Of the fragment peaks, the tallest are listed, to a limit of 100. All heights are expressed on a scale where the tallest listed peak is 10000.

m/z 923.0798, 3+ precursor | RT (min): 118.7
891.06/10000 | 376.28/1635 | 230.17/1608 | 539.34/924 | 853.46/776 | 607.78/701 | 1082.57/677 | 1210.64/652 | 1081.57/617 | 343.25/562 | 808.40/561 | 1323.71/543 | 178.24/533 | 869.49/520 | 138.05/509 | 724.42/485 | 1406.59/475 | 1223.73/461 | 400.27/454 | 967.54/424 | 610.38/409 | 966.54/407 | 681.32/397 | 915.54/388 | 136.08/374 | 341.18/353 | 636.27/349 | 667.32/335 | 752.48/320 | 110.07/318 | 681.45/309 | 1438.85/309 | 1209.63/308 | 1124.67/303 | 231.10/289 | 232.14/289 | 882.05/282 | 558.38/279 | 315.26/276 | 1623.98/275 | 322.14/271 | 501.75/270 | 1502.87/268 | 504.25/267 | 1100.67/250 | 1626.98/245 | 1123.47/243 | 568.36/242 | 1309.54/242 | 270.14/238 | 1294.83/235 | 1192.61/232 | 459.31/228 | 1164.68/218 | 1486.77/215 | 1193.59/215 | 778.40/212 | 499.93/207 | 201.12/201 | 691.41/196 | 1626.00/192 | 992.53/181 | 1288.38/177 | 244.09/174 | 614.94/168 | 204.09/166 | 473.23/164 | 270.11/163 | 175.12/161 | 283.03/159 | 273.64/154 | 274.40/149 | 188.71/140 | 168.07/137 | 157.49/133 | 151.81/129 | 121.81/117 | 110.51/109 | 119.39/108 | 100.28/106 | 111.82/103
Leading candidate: [TMT6plex]-SYQAEHGPDFPWSVGEDMSADGR - 0.90
Formula: C117[13C]4H172N31[15N]O41S
Calculated mass: 2766.2183 Da
Precursor error: -0.3 ppm
Intensity explained: 16%
Bond coverage: 10 of 22
Taxon: Felis catus
Measured neutral mass: 2766.218 Da
Residues whose order the peaks leave open: S1-E5, P8-D9, S13-D17, M18-D21
What each peak is: 230.17 [cleaved tag], 607.78 [b9++], 808.40 [b5+], 1406.59 [y13+], 681.32 [b10++], 136.08 [immonium Y], 636.27 [y6+], 110.07 [immonium H], 232.14 [y2+], 501.75 [b7++], 1123.47 [y11+], 1309.54 [y12+], 473.23 [b6++], 175.12 [y1+]

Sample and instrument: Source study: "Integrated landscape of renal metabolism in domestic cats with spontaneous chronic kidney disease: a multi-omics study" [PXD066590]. The sample was prepared from Felis catus. Recorded for this sample: material: kidney cortex. The enzyme used for digestion was trypsin. What were the spectra measured on? Orbitrap Fusion Lumos.